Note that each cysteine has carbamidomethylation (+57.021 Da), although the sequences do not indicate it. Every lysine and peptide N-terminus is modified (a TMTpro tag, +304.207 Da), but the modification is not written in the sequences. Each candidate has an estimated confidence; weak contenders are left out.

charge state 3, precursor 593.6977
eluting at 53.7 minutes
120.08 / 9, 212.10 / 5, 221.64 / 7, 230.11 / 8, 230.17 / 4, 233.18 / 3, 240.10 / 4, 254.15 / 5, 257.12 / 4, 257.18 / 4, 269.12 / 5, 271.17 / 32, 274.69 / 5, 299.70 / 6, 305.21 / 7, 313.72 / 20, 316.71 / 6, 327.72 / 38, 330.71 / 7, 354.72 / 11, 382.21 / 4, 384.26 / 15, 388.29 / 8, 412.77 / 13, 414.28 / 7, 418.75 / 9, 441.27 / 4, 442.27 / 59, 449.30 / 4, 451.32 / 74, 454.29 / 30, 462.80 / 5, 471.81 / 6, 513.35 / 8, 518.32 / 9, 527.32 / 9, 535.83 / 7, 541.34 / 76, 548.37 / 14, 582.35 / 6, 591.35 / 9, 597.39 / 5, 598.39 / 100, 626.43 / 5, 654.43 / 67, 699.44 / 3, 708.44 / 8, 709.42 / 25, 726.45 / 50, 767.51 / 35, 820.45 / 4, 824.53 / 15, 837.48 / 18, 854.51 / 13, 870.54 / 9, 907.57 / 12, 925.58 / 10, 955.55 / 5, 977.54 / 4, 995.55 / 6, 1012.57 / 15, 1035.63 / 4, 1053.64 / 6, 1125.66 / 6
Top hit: HVILGTQQFK, probability 99%
Chemical formula: C70[13C]14H137N17[15N]4O20 | Error: +0.7 ppm | Bond coverage: 9 of 9 | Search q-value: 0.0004 | Protein match: Eukaryotic translation initiation factor 3 subunit D (Eif3d, O70194) | Species: Mus musculus | Measured neutral mass: 1778.071 Da
Fragment annotation:
m/z 451.32: y1
m/z 598.39: y2
m/z 299.70: y2++
m/z 726.45: y3
m/z 854.51: y4
m/z 955.55: y5
m/z 1012.57: y6
m/z 1125.66: y7
m/z 442.27: b1
m/z 221.64: b1++
m/z 541.34: b2
m/z 271.17: b2++
m/z 654.43: b3
m/z 327.72: b3++
m/z 767.51: b4
m/z 384.26: b4++
m/z 824.53: b5
m/z 412.77: b5++
m/z 925.58: b6
m/z 1053.64: b7
m/z 527.32: b7++
m/z 591.35: b8++
m/z 708.44: y3-H2O
m/z 709.42: y3-NH3
m/z 837.48: y4-NH3
m/z 995.55: y6-NH3
m/z 907.57: b6-H2O
m/z 454.29: b6-H2O++
m/z 1035.63: b7-H2O
m/z 518.32: b7-H2O++
m/z 582.35: b8-H2O++
m/z 414.28: a1
m/z 513.35: a2
m/z 626.43: a3
m/z 212.10: int(TQ-H2O)
m/z 230.11: int(TQ)
m/z 257.12: int(QQ)
m/z 120.08: F immonium
m/z 305.21: whole tag

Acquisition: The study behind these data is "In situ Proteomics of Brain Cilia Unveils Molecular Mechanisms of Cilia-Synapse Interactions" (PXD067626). Organism: Mus musculus. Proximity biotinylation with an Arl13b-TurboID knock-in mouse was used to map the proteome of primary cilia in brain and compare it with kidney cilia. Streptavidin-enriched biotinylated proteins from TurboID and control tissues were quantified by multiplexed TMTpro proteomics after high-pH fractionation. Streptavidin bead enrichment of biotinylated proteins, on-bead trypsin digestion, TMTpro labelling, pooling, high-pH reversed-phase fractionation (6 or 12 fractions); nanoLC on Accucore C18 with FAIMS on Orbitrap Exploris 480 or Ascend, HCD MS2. Protein cleavage by trypsin. Fragmented using HCD.